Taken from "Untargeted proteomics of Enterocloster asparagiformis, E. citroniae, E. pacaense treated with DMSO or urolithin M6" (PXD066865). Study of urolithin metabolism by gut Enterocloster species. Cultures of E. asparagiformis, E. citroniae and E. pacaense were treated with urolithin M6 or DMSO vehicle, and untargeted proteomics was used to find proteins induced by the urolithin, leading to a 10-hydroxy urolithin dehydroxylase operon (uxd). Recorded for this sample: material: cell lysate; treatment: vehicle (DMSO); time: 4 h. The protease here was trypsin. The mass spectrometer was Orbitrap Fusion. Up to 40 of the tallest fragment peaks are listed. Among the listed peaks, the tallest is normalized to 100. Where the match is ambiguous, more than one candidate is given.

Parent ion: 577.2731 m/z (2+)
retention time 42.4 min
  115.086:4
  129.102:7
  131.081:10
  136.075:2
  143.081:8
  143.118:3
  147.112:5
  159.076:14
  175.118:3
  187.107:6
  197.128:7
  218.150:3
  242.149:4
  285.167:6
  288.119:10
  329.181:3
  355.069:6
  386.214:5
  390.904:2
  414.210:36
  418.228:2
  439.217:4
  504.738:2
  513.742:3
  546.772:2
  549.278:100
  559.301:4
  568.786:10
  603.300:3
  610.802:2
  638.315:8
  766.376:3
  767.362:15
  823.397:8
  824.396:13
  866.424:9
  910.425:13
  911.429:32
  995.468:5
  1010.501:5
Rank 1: SAEVEAQYEK [almost certain, 99%]
Mods: none; Elemental formula: C49H76N12O20; Calculated monoisotopic mass: 1152.5299 Da; Precursor mass error: +1.5 ppm; Taxon: [Clostridium] asparagiforme; Residues the ladder does not order: S1-A2, A6-Q7, Y8-E9
Annotated peaks: 767.362 y6, 159.076 b2, 131.081 a2, 288.119 b3, 866.424 y7, 638.315 y5, 129.102 y1-18, 995.468 y8, 147.112 y1, 439.217 y3, 136.075 Y immonium
Likely also present: AAVSGYNAAEAK/2 at m/z 576.29, with 143.081 b2, 218.150 y2, 242.149 b3, 329.181 b4, 418.228 y4, 766.376 y7, 823.397 y8, 910.425 y9